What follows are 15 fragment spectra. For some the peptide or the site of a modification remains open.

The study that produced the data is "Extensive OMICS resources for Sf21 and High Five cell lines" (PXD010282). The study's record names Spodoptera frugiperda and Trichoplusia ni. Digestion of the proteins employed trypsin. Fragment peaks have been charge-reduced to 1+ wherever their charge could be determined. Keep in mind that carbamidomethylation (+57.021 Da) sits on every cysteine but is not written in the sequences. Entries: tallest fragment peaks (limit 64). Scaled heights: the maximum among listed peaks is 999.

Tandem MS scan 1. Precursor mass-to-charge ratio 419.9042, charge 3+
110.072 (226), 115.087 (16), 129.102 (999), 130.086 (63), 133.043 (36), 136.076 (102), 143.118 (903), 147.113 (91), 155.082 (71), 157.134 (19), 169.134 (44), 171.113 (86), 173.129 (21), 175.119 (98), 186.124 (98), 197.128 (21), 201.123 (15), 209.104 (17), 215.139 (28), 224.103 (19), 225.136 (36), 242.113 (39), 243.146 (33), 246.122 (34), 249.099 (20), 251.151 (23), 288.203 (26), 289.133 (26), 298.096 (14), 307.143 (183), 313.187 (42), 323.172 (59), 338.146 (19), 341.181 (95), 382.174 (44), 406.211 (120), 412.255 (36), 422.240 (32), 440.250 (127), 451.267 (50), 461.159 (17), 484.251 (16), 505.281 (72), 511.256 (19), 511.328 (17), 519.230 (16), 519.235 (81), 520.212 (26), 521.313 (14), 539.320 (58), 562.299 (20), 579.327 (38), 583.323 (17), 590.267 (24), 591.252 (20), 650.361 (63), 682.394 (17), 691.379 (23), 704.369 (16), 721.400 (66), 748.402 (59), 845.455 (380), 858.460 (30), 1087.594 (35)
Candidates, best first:
- GIGGKPGSVVVCK (near certain, 99%)
Error: -0.3 ppm
From protein: DnaJ homolog subfamily A member 2 (SFRICE015690.2, A0A2H1W8L9)
Order not shown by the fragments: G1-I2, G3-K5, S8-V9
Peak assignments:
* 129.10 = y1-H2O
* 130.09 = y1-NH3
* 133.04 = imm(C(cam))
* 143.12 = a2
* 147.11 = y1
* 171.11 = b2
* 224.10 = int PGS-H2O
* 242.11 = int PGS
* 243.15 = int GGK
* 289.13 = y2-H2O
* 307.14 = y2
* 341.18 = int PGSV
* 406.21 = y3
* 440.25 = int PGSVV
* 505.28 = y4
* 539.32 = int PGSVVV
* 691.38 = y6
* 748.40 = y7
* 845.46 = y8
* 1087.59 = y11

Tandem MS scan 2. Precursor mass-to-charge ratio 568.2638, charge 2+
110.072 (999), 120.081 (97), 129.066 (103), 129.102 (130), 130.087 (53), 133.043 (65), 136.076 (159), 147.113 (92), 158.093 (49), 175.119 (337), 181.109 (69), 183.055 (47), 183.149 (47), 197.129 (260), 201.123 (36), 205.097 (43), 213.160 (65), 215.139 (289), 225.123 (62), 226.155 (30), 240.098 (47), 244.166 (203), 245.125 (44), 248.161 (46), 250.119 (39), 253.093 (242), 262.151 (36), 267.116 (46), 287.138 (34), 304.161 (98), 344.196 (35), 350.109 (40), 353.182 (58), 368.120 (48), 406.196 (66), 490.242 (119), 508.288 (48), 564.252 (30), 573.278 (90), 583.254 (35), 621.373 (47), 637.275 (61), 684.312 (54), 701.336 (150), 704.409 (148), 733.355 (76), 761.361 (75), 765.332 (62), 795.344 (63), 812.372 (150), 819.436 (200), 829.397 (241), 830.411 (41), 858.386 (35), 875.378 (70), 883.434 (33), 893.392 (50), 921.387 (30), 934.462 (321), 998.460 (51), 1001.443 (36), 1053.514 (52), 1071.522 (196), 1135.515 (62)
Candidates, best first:
- HDDM[Oxidation]LFVSR (near certain, 99%)
Error: +0.2 ppm
Order not shown by the fragments: F6-V7
Peak assignments:
* 110.07 = imm(H)
* 120.08 = imm(F)
* 158.09 = y1-NH3
* 175.12 = y1
* 245.13 = y2-NH3
* 253.09 = b2
* 262.15 = y2
* 344.20 = y3-NH3
* 350.11 = b3-H2O
* 368.12 = b3
* 508.29 = y4
* 621.37 = y5
* 704.41 = y6-CH4SO
* 819.44 = y7-CH4SO
* 883.43 = y7
* 934.46 = y8-CH4SO
* 998.46 = y8
* 1135.52 = precursor

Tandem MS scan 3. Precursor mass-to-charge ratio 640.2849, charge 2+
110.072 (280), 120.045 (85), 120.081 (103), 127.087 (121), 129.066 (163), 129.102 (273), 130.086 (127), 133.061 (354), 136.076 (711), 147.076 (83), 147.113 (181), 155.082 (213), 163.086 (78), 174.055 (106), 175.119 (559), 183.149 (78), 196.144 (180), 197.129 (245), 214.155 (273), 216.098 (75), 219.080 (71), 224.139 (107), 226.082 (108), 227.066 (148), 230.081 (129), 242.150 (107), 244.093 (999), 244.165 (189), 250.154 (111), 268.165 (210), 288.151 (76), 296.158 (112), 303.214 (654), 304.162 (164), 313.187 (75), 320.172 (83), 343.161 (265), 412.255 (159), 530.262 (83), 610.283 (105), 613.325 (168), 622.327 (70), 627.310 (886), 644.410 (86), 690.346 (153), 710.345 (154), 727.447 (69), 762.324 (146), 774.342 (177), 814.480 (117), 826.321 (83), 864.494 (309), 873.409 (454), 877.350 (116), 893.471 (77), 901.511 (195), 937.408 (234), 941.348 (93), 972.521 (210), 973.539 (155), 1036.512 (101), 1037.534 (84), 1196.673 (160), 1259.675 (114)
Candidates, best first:
- DQVYM[Oxidation]PPEER (near certain, 99%)
Error: +0.2 ppm
Order not shown by the fragments: D1-Q2, P7-E8
Peak assignments:
* 136.08 = imm(Y)
* 175.12 = y1
* 216.10 = a2
* 226.08 = b2-H2O
* 227.07 = b2-NH3
* 244.09 = b2
* 304.16 = y2
* 343.16 = b3
* 530.26 = y4
* 610.28 = y5-NH3
* 627.31 = y5
* 710.35 = y6-CH4SO
* 774.34 = y6
* 873.41 = y7-CH4SO
* 937.41 = y7

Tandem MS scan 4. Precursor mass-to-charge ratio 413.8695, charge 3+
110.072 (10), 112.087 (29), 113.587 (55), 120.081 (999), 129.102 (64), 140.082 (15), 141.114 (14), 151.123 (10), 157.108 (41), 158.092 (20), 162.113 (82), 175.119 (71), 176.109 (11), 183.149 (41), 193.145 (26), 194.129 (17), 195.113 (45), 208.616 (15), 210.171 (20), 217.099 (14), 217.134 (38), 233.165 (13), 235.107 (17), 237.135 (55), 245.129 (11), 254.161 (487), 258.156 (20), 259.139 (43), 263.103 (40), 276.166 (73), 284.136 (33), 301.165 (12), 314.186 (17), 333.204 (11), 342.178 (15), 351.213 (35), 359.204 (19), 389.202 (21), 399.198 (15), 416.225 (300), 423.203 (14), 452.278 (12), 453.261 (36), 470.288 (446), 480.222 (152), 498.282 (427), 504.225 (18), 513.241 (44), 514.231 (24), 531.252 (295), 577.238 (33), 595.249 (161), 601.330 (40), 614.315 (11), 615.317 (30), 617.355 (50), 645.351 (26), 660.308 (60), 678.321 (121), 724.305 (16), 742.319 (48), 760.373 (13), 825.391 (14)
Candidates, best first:
- RPPFFDGM[Oxidation]TR (near certain, 99%)
Error: +0.0 ppm
Order not shown by the fragments: R1-P2
Peak assignments:
* 112.09 = imm(R-NH3)
* 120.08 = imm(F)
* 157.11 = y1-H2O
* 158.09 = y1-NH3
* 175.12 = y1
* 176.11 = b3^2
* 195.11 = int PP
* 217.13 = int PF-CO
* 235.11 = int FD-CO
* 237.14 = b2-NH3
* 245.13 = int PF
* 254.16 = b2
* 258.16 = y2-H2O
* 259.14 = y2-NH3
* 263.10 = int FD
* 276.17 = y2
* 333.20 = b3-H2O
* 342.18 = int PPF
* 351.21 = b3
* 359.20 = y3-CH4SO
* 416.23 = y4-CH4SO
* 423.20 = y3
* 470.29 = a4
* 480.22 = y4
* 498.28 = b4
* 531.25 = y5-CH4SO
* 577.24 = y5-H2O
* 595.25 = y5
* 617.36 = a5
* 645.35 = b5
* 678.32 = y6-CH4SO
* 724.31 = y6-H2O
* 742.32 = y6
* 760.37 = b6
* 825.39 = y7-CH4SO

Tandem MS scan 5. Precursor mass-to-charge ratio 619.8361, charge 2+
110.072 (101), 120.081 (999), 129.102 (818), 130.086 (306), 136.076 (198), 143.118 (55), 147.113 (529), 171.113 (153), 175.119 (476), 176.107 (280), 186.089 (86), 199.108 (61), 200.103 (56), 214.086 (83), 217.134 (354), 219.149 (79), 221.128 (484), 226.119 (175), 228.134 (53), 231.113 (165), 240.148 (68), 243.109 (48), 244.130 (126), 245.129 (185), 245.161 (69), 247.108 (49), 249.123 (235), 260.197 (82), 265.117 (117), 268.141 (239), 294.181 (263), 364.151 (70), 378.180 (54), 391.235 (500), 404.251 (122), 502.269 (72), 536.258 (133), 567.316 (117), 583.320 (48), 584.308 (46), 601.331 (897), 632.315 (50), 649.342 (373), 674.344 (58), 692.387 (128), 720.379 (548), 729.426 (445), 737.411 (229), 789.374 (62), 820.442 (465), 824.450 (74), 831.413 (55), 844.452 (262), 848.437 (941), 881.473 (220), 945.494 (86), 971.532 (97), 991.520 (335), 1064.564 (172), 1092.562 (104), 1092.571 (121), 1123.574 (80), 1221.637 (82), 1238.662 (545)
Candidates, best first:
- [Gln->pyro-Glu]-QRPGNLAQPFK (near certain, 99%)
Error: +0.7 ppm
From protein: SFRICE_000145 (LOC118276001, A0A2H1W8M4)
Order not shown by the fragments: Q1-R2, P3-N5
Peak assignments:
* 120.08 = imm(F)
* 129.10 = y1-H2O
* 130.09 = y1-NH3
* 147.11 = y1
* 240.15 = a2
* 268.14 = b2
* 294.18 = y2
* 391.24 = y3
* 502.27 = y4-NH3
* 536.26 = b5
* 632.32 = b6-NH3
* 649.34 = b6
* 692.39 = a7
* 720.38 = b7
* 820.44 = a8
* 831.41 = b8-NH3
* 848.44 = b8
* 945.49 = b9
* 971.53 = y9
* 1064.56 = a10
* 1092.56 = b10
* 1238.66 = precursor

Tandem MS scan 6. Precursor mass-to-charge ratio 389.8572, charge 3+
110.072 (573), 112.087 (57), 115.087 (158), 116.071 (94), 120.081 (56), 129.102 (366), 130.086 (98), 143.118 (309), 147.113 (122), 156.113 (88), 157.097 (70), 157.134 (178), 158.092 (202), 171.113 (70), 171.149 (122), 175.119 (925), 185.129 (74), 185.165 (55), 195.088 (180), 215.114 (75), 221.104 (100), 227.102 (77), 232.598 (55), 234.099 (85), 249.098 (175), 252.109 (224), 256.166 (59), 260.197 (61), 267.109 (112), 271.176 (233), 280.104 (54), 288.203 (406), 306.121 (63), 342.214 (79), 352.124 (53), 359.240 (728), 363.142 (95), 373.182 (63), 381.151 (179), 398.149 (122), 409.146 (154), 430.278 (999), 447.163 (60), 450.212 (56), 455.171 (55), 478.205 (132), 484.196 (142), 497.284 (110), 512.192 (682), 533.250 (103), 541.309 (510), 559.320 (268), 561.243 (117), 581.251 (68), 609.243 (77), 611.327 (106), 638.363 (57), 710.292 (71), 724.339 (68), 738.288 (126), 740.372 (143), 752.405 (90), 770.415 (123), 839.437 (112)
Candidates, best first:
- MEHGGPEAAIR (near certain, 99%)
Error: -0.4 ppm
From protein: Superoxide dismutase [Cu-Zn] (LOC118276181, A0A9E8G712)
Order not shown by the fragments: M1-H3
Peak assignments:
* 110.07 = imm(H)
* 112.09 = imm(R-NH3)
* 157.13 = int AI-CO
* 158.09 = y1-NH3
* 175.12 = y1
* 185.13 = int AI
* 195.09 = int HG
* 227.10 = int PE
* 249.10 = int EH-H2O
* 252.11 = int HGG
* 256.17 = int AAI
* 267.11 = int EH
* 271.18 = y2-NH3
* 288.20 = y2
* 342.21 = y3-NH3
* 359.24 = y3
* 381.15 = int EHGG
* 398.15 = b3
* 430.28 = y4
* 455.17 = b4
* 484.20 = a5
* 512.19 = b5
* 541.31 = y5-H2O
* 559.32 = y5
* 581.25 = a6
* 609.24 = b6
* 638.36 = y6-H2O
* 710.29 = a7
* 738.29 = b7
* 752.41 = y8-H2O
* 770.42 = y8

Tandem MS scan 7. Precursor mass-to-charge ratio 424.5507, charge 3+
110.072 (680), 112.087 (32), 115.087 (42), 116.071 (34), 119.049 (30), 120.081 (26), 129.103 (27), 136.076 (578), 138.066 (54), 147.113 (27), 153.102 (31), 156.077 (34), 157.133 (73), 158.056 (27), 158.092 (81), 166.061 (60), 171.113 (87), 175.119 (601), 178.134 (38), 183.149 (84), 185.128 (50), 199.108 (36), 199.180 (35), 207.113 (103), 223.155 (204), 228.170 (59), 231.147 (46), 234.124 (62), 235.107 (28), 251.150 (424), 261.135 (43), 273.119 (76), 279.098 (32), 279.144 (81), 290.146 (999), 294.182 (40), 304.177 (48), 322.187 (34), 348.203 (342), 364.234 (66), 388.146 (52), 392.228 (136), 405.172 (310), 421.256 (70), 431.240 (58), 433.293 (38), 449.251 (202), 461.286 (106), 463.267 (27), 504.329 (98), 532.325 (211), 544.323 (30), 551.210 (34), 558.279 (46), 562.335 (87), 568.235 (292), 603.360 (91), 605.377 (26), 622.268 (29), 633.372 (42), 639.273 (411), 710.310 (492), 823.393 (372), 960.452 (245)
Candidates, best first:
- TPLHLAAYDDR (near certain, 99%)
Error: -0.3 ppm
Order not shown by the fragments: T1-P2
Peak assignments:
* 110.07 = imm(H)
* 112.09 = imm(R-NH3)
* 136.08 = imm(Y)
* 157.13 = int LA-CO
* 158.09 = y1-NH3
* 171.11 = a2
* 175.12 = y1
* 185.13 = int LA
* 199.11 = b2
* 207.11 = int AY-CO
* 223.16 = int LH-CO
* 235.11 = int AY
* 251.15 = int LH
* 273.12 = y2-NH3
* 279.10 = int YD
* 290.15 = y2
* 294.18 = b3-H2O
* 322.19 = int HLA
* 348.20 = int PLH
* 364.23 = int LHL
* 388.15 = y3-NH3
* 405.17 = y3
* 421.26 = a4
* 431.24 = b4-H2O
* 449.25 = b4
* 461.29 = int PLHL
* 532.33 = int PLHLA
* 544.32 = b5-H2O
* 551.21 = y4-NH3
* 562.34 = b5
* 568.24 = y4
* 603.36 = int PLHLAA
* 605.38 = a6
* 633.37 = b6
* 639.27 = y5
* 710.31 = y6
* 823.39 = y7
* 960.45 = y8

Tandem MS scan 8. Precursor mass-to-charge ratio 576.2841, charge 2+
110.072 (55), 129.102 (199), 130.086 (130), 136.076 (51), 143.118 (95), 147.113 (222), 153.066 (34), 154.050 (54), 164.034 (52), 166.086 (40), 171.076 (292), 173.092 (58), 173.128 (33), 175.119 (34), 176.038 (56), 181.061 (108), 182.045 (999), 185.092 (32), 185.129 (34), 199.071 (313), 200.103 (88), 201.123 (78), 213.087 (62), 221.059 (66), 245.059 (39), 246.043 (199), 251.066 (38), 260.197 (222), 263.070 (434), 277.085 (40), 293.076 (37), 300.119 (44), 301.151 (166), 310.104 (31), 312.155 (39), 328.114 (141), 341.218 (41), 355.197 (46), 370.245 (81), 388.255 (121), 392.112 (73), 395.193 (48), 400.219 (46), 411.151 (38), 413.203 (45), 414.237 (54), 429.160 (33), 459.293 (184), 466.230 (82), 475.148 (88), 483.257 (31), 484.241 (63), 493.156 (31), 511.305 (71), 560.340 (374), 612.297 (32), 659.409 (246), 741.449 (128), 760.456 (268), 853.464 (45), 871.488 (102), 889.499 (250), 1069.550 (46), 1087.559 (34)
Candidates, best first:
- DM[Oxidation]ETVTAQLK (near certain, 99%)
Error: -0.3 ppm
Order not shown by the fragments: D1-M2
Peak assignments:
* 129.10 = y1-H2O
* 130.09 = y1-NH3
* 147.11 = y1
* 199.07 = b2-CH4SO
* 245.06 = b2-H2O
* 260.20 = y2
* 263.07 = b2
* 301.15 = int TAQ
* 328.11 = b3-CH4SO
* 370.25 = y3-H2O
* 388.26 = y3
* 392.11 = b3
* 400.22 = int VTAQ
* 414.24 = int TAQL
* 429.16 = b4-CH4SO
* 459.29 = y4
* 475.15 = b4-H2O
* 493.16 = b4
* 560.34 = y5
* 659.41 = y6
* 760.46 = y7
* 871.49 = y8-H2O
* 889.50 = y8

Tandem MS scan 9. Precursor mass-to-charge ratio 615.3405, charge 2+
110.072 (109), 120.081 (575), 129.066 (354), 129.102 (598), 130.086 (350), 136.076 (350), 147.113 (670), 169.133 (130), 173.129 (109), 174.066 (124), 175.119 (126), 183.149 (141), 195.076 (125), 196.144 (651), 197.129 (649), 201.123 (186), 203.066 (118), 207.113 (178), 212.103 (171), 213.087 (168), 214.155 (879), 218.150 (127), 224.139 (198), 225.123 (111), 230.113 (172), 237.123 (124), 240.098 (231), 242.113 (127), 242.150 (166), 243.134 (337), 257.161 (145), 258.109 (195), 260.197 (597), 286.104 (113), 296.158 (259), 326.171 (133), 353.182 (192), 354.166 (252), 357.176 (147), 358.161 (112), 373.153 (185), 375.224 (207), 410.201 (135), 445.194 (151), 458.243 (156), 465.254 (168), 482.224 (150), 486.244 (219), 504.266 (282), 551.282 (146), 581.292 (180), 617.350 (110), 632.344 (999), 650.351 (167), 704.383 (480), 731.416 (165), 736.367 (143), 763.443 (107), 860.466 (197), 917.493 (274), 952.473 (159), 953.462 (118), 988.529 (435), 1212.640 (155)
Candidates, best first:
- QIAGGVSIEDLK (near certain, 99%)
Error: +0.1 ppm
Order not shown by the fragments: Q1-I2, G5-V6
Peak assignments:
* 129.10 = y1-H2O
* 130.09 = y1-NH3
* 147.11 = y1
* 214.16 = a2
* 224.14 = b2-H2O
* 225.12 = b2-NH3
* 242.15 = b2
* 260.20 = y2
* 296.16 = b3-NH3
* 353.18 = b4-NH3
* 358.16 = int IED
* 375.22 = y3
* 410.20 = b5-NH3
* 445.19 = int SIED
* 504.27 = y4
* 617.35 = y5
* 704.38 = y6
* 860.47 = y8
* 917.49 = y9
* 952.47 = b10-H2O
* 953.46 = b10-NH3
* 988.53 = y10

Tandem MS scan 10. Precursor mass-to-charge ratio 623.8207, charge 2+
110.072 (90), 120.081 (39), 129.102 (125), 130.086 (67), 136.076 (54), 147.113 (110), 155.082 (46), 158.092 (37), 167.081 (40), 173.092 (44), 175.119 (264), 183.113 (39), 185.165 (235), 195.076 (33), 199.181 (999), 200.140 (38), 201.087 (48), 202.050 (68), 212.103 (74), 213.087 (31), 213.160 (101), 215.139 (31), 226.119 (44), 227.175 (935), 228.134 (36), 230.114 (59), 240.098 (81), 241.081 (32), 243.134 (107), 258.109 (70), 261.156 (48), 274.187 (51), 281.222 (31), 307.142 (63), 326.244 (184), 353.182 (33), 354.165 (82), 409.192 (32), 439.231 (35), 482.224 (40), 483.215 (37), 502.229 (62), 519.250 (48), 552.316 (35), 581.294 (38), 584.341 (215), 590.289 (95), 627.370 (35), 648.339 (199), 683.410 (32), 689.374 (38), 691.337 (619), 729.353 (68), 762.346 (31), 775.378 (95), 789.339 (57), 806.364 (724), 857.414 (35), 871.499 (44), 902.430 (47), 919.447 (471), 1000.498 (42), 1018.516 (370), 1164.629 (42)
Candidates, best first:
- QELEVPGSM[Oxidation]LK (very likely, 90%)
Error: -0.5 ppm
From protein: 5'-3' exoribonuclease 1 (LOC118281725, A0A9R0F1X0)
Order not shown by the fragments: Q1-E2, L3-V5, P6-L10
Peak assignments:
* 129.10 = y1-H2O
* 130.09 = y1-NH3
* 147.11 = y1
* 230.11 = a2
* 240.10 = b2-H2O
* 241.08 = b2-NH3
* 258.11 = b2
* 353.18 = b3-H2O
* 354.17 = b3-NH3
* 482.22 = b4-H2O
* 483.22 = b4-NH3
* 581.29 = b5-H2O
* 584.34 = y6-CH4SO
* 648.34 = y6
* 683.41 = y7-CH4SO

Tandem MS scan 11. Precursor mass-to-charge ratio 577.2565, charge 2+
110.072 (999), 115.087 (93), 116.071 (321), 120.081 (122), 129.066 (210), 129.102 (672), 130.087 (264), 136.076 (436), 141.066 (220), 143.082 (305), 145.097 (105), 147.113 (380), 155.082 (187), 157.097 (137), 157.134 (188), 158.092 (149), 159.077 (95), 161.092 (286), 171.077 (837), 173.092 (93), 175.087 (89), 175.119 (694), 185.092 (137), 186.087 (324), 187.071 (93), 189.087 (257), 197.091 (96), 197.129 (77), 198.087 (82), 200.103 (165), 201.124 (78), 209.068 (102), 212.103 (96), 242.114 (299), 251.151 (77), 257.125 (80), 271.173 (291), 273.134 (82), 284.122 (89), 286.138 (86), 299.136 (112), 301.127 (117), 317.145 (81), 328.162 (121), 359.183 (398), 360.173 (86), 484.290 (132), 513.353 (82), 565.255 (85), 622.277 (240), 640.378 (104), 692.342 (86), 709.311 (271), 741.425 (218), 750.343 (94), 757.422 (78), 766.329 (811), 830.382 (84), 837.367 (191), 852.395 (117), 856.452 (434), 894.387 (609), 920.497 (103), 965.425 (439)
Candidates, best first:
- STAGAGSGGM[Oxidation]WR (near certain, 98%)
Error: +0.2 ppm
From protein: Protein transport protein Sec61 subunit beta (LOC118272987, A0A2H1VHW2)
Order not shown by the fragments: S1-T2, G9-W11
Peak assignments:
* 158.09 = y1-NH3
* 161.09 = a2
* 171.08 = b2-H2O
* 175.12 = y1
* 186.09 = int GAG
* 189.09 = b2
* 200.10 = int AGA
* 242.11 = b3-H2O
* 257.13 = int AGAG
* 299.14 = b4-H2O
* 317.15 = b4
* 565.26 = y4
* 622.28 = y5
* 709.31 = y6
* 766.33 = y7
* 837.37 = y8
* 894.39 = y9
* 965.43 = y10

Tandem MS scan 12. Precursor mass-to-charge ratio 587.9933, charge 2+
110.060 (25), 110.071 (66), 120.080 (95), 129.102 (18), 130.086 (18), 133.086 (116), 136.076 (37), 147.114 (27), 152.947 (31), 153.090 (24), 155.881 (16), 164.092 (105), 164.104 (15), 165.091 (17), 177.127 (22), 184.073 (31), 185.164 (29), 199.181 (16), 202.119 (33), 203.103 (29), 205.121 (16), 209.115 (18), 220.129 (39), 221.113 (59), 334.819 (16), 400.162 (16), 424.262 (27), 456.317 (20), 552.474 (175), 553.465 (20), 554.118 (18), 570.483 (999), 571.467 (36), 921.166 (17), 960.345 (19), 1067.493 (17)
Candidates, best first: unassigned

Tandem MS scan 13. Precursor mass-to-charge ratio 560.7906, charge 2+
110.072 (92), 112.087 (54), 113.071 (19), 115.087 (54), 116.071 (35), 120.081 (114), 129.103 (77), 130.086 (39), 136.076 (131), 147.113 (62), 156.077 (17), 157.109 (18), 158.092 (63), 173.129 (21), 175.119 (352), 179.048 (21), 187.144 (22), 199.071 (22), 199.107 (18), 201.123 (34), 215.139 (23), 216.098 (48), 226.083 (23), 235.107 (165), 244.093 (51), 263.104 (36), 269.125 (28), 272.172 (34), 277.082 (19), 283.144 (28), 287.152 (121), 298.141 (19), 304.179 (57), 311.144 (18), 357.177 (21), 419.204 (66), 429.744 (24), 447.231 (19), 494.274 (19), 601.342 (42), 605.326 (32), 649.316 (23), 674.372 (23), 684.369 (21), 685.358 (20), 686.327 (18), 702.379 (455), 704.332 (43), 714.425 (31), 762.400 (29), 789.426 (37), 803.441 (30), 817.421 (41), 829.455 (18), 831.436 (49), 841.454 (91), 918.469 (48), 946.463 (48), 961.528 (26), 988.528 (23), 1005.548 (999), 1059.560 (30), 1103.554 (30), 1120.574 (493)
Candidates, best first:
- DFRPTSLER (near certain, 98%)
Error: -0.6 ppm
Order not shown by the fragments: T5-S6
Peak assignments:
* 112.09 = imm(R-NH3)
* 120.08 = imm(F)
* 157.11 = y1-H2O
* 158.09 = y1-NH3
* 173.13 = int SL-CO
* 175.12 = y1
* 199.11 = int PT
* 201.12 = int SL
* 235.11 = a2
* 263.10 = b2
* 304.18 = int FR
* 419.20 = b3
* 429.74 = y7^2
* 494.27 = y8-H2O^2
* 605.33 = y5
* 684.37 = y6-H2O
* 685.36 = y6-NH3
* 686.33 = b6-H2O
* 702.38 = y6
* 704.33 = b6
* 789.43 = a7
* 817.42 = b7
* 841.45 = y7-NH3
* 918.47 = a8
* 946.46 = b8
* 988.53 = y8-NH3
* 1005.55 = y8
* 1120.57 = precursor

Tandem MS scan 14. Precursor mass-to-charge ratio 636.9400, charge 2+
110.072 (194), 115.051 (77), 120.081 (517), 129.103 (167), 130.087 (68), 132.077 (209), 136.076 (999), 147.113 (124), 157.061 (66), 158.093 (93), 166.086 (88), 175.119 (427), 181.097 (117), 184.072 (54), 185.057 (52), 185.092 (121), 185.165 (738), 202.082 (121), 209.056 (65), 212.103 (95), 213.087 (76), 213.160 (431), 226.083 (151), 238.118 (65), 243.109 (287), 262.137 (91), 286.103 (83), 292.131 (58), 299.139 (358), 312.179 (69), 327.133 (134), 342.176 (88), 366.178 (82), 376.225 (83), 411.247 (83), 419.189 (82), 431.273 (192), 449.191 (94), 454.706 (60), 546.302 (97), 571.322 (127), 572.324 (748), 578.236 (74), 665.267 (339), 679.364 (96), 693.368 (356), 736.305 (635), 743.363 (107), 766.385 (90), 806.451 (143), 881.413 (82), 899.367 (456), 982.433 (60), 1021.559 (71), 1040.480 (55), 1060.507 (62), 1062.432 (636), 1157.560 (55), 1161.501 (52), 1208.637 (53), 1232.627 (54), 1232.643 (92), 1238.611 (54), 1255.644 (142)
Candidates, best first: unidentified

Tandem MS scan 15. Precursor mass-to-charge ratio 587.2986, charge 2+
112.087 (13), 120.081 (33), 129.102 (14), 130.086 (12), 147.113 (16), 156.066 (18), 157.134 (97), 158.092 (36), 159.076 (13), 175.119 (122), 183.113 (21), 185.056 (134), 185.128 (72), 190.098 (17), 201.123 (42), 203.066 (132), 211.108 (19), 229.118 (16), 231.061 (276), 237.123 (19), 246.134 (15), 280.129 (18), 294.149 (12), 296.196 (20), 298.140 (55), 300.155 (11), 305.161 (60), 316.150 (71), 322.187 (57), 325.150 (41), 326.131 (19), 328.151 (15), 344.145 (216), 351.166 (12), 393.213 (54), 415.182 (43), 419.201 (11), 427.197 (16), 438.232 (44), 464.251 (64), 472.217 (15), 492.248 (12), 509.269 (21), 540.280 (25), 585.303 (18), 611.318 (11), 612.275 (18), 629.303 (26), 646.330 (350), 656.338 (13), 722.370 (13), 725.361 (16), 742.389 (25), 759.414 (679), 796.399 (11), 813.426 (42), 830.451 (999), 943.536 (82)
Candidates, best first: no peptide assigned